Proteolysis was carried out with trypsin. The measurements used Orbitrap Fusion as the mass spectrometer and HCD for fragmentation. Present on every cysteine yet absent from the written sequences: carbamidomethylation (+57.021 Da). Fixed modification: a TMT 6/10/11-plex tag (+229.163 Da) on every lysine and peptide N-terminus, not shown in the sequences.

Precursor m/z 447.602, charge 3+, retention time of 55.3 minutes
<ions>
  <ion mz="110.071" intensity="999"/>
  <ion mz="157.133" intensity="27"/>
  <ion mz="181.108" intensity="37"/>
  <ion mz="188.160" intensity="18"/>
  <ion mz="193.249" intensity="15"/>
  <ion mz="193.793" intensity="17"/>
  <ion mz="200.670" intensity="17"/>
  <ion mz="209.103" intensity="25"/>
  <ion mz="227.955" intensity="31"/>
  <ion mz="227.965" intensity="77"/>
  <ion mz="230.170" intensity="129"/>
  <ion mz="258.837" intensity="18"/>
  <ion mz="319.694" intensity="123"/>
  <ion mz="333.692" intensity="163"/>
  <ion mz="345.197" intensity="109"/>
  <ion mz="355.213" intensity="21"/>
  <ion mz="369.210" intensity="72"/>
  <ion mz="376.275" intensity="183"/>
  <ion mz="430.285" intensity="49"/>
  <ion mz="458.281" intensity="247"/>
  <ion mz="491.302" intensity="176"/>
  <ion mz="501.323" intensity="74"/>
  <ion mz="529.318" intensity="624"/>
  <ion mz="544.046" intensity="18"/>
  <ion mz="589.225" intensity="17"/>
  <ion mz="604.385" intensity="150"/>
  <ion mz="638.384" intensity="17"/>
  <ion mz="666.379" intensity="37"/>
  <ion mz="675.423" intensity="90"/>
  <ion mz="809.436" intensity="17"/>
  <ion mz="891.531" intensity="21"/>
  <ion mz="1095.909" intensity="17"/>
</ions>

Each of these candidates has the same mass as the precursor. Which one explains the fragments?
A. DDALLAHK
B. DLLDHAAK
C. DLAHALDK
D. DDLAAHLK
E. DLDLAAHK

Option C: DLAHALDK. Matching the b and y ions to the spectrum gives 2 for A, 3 for B, 10 for C, 2 for D and 3 for E.

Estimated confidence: confident
Ion assignments: [(376.28, "y_1 +K"), (491.30, "y_2 +D"), (604.39, "y_3 +L"), (675.42, "y_4 +A"), (345.20, "b_1 +D"), (458.28, "b_2 +L"), (529.32, "b_3 +A"), (666.38, "b_4 +H"), (333.69, "b_4++"), (369.21, "b_5++ +A"), (430.29, "a_2"), (501.32, "a_3"), (638.38, "a_4"), (181.11, "int AH-CO"), (209.10, "int AH"), (110.07, "imm. H"), (230.17, "cleaved tag")]